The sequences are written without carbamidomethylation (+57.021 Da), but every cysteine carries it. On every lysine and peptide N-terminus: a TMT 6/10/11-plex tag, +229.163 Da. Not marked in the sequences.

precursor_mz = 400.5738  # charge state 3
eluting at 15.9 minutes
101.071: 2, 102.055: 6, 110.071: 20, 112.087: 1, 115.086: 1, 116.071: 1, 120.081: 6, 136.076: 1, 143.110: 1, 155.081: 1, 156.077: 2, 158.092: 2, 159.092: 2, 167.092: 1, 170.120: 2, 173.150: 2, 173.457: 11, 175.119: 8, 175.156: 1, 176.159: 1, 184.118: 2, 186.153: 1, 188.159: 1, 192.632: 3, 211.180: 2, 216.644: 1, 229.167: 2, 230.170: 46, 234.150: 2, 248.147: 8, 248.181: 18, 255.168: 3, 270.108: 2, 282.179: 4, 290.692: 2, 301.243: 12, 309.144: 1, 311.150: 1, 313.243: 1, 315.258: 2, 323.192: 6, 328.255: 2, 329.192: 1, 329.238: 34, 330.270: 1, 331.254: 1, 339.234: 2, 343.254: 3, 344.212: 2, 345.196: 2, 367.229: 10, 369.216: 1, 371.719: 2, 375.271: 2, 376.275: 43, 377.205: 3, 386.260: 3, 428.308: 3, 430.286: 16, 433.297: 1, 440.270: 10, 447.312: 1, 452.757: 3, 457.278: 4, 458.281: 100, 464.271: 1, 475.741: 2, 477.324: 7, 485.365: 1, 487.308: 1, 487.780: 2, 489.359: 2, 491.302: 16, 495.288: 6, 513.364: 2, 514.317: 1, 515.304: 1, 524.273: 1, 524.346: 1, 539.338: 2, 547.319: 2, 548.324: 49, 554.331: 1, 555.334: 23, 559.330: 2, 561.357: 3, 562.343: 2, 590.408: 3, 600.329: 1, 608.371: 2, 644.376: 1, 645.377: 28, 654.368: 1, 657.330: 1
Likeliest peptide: VEPPGDK
Conf.: very high, 99%
Modifications: only the fixed ones
Precursor mass error: +2.7 ppm
Explained intensity: 66%
Bonds covered: 6 of 6
Protein: Ciliary microtubule associated protein 1A (CIMAP1A, Q96PU9)
Residues: 206-212
Neutral mass: 1198.700 Da
Residues whose order the peaks leave open: none
Assigned peaks:
E immonium	102.055
PG internal	155.081
cleaved tag	230.170
y5³⁺	248.147
PGD internal	270.108
a1	301.243
y4²⁺	323.192
b1	329.238
y5²⁺	371.719
y1	376.275
a2	430.286
b2-H2O	440.270
b2	458.281
y2	491.302
y3	548.324
b3	555.334
y4	645.377

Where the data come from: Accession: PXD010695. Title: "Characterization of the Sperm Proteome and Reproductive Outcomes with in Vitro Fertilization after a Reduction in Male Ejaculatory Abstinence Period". The sample comes from Homo sapiens. The sample: material: sperm from semen; clinical group: normal. Cleaved with trypsin. Data were collected with HCD fragmentation on Orbitrap Fusion.